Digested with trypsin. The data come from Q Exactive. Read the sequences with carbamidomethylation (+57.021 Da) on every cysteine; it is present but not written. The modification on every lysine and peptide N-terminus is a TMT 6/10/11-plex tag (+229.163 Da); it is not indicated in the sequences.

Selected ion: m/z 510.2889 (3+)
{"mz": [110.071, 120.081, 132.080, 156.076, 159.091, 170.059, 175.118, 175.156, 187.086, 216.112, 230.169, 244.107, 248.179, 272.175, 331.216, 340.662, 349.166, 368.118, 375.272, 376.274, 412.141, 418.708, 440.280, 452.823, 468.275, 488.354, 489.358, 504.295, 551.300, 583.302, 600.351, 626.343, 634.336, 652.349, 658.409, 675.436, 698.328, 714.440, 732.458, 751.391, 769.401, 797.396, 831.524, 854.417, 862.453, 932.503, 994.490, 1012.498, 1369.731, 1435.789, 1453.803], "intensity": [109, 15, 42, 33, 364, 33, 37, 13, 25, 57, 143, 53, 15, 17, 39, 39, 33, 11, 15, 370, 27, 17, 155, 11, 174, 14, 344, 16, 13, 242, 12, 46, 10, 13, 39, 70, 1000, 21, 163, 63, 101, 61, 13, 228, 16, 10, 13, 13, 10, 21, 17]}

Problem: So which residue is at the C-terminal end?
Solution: Lysine (K)

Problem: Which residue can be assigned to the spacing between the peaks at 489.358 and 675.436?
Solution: With a residue mass of 186.079, tryptophan (W) matches the gap of 186.078.

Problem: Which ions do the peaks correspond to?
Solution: 376.274: y1 +K, 489.358: y2 +L, 675.436: y3 +W, 732.458: y4 +G, 831.524: y5 +V, 331.216: b1 +T, 468.275: b2 +H, 583.302: b3 +D, 698.328: b4 +D, 797.396: b5 +V, 854.417: b6 +G, 658.409: y3-NH3, 340.662: b4-H2O^2, 418.708: b6-H2O^2, 440.280: a2, 769.401: a5, 216.112: GW-CO internal, 244.107: GW internal, 368.118: HDD internal, 110.071: imm(H), 159.091: imm(W), 230.169: tag ion

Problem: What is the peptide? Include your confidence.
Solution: THDDVGWLK, 0.99

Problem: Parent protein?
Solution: Alpha-mannosidase (NEMVEDRAFT_v1g244860, A7SFA1), residues 48 to 56.